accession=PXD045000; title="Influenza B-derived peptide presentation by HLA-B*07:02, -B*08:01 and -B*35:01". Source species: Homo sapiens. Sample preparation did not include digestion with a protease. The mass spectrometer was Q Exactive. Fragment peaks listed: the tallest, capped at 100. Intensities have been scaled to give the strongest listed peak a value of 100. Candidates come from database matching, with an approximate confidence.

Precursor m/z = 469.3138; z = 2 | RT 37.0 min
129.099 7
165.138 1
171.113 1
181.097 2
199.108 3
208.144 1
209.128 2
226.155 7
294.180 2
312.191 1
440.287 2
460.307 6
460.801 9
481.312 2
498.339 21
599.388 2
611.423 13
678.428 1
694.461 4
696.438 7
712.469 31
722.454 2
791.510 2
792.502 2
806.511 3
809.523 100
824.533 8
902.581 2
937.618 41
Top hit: KPTLPLRL - 99%
PTMs: none | Elemental formula: C44H80N12O10 | Precursor mass error: +1.1 ppm | Explained intensity: 89% | Bonds covered: 4 of 7 | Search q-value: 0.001 | Taxon: Homo sapiens | Measured neutral mass: 936.613 Da | Order taken from the database: P5-L8
Matched peaks:
171.113	internal PT-CO
181.097	internal PT-H2O
199.108	internal PT
208.144	b2-H2O+
209.128	b2-NH3+
226.155	b2+
294.180	internal PTL-H2O
312.191	internal PTL
440.287	b4+
460.307	precursor-H2O++
460.801	precursor-NH3++
481.312	y4-NH3+
498.339	y4+
611.423	y5+
678.428	internal PTLPLR
694.461	y6-H2O+
712.469	y6+
791.510	y7-H2O+
792.502	y7-NH3+
809.523	y7+
937.618	precursor+